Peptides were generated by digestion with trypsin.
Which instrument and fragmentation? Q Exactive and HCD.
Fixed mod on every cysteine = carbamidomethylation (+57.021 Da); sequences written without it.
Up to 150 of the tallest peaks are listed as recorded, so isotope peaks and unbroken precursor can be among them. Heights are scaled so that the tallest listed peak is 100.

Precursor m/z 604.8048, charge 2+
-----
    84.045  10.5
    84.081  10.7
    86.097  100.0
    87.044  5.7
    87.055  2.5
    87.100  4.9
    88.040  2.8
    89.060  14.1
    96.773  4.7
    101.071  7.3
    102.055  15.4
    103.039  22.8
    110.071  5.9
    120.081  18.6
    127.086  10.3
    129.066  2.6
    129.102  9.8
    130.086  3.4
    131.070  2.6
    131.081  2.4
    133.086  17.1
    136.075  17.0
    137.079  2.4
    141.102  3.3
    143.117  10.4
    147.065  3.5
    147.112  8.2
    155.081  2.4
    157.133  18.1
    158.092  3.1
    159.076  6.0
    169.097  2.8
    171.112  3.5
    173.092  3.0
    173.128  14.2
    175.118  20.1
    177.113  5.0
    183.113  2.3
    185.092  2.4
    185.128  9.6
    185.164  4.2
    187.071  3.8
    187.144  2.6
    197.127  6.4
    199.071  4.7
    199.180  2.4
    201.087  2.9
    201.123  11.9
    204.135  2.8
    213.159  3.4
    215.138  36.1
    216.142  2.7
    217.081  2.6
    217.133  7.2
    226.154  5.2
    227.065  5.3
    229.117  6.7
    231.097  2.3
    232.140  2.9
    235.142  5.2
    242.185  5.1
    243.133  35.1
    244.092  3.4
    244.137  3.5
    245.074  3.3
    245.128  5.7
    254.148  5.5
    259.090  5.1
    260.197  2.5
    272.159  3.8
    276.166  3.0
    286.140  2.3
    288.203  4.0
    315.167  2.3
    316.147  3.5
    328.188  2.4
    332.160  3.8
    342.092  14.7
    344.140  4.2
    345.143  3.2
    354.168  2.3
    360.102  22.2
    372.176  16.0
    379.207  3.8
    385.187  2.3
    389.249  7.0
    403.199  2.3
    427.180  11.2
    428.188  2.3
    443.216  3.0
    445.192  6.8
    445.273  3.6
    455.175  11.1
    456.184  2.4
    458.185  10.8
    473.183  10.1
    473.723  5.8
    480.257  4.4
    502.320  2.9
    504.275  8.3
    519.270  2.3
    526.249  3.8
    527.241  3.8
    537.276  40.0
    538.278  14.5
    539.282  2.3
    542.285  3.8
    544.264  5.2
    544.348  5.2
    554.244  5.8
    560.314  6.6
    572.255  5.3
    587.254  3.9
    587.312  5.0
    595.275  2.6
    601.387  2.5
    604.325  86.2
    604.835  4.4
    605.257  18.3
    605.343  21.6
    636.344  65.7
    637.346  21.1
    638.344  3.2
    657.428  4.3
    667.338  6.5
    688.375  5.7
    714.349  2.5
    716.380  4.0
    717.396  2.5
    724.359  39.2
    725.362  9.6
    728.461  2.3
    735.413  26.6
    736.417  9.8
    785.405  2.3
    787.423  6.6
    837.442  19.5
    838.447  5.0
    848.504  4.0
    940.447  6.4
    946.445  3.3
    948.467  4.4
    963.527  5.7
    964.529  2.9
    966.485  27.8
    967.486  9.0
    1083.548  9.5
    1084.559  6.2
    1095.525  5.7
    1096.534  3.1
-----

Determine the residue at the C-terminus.
Arginine [R].

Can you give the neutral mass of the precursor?
First m/z − 1.00728, then × 2: 1207.595 Da.

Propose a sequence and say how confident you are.
LEELGYDLTR [0.90]

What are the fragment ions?
86.10 imm. L/I
724.36 y6
215.14 a2
243.13 b2
966.49 y8
175.12 y1
837.44 y7
136.08 imm. Y
372.18 b3
102.06 imm. E
84.05 imm. E-H2O
725.36 y6+i
967.49 y8+i
504.28 y4
389.25 y3
667.34 y5
1095.53 y9
838.45 y7+i
87.10 imm. L/I+i
948.47 y8-H2O
542.29 b5
244.14 b2+i
158.09 y1-NH3
1096.53 y9+i
276.17 y2
88.04 imm. D
216.14 a2+i
137.08 imm. Y+i
354.17 b3-H2O